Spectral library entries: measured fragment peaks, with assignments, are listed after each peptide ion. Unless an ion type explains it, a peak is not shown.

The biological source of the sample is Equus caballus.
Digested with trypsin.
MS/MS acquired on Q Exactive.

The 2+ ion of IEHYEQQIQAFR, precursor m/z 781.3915
(136.076,39) "imm(Y)"
(158.092,12) "y1-NH3"
(175.119,56) "y1"
(215.139,20) "a2"
(249.098,34) "EH-H2O internal"
(267.109,51) "EH internal"
(273.135,53) "HY-CO internal"
(301.130,56) "HY internal"
(305.161,12) "y2-NH3"
(322.187,18) "y2"
(362.181,26) "b3-H2O"
(380.193,100) "b3"
(393.225,27) "y3"
(412.161,32) "EHY-H2O internal"
(430.169,18) "EHY internal"
(521.283,34) "y4"
(634.367,22) "y5"
(762.427,24) "y6"
(873.457,12) "y7-NH3"
(890.484,39) "y7"
(1002.505,12) "y8-NH3"
(1019.527,86) "y8"
(1182.591,100) "y9"
(1319.646,11) "y10"
Estimated probability: 99%

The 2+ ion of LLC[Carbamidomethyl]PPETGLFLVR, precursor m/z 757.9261
(133.043,91) "imm(C(cam))"
(158.092,6) "y1-NH3"
(175.119,48) "y1"
(199.181,38) "a2"
(227.175,30) "b2"
(274.187,6) "y2"
(324.155,8) "PPE internal"
(328.150,5) "PET internal"
(387.206,15) "b3"
(387.270,5) "y3"
(534.340,7) "y4"
(704.446,13) "y6"
(805.493,34) "y7"
(934.536,15) "y8"
(1031.589,70) "y9"
(1111.618,4) "y10-NH3"
(1128.642,100) "y10"
(1288.678,9) "y11"
Estimated probability: 99%

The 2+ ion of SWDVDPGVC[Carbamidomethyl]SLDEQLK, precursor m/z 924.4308
(130.087,10) "y1-NH3"
(147.113,12) "y1"
(155.082,19) "PG internal"
(159.092,24) "imm(W)"
(187.107,22) "DV-CO internal"
(215.103,12) "DV internal"
(246.124,84) "a2"
(254.150,11) "PGV internal"
(270.109,10) "DPG internal"
(274.119,93) "b2"
(302.113,21) "WD internal"
(389.146,100) "b3"
(517.298,15) "y4"
(632.326,13) "y5"
(832.441,11) "y7"
(992.469,19) "y8"
(1245.613,49) "y11"
Estimated probability: 99%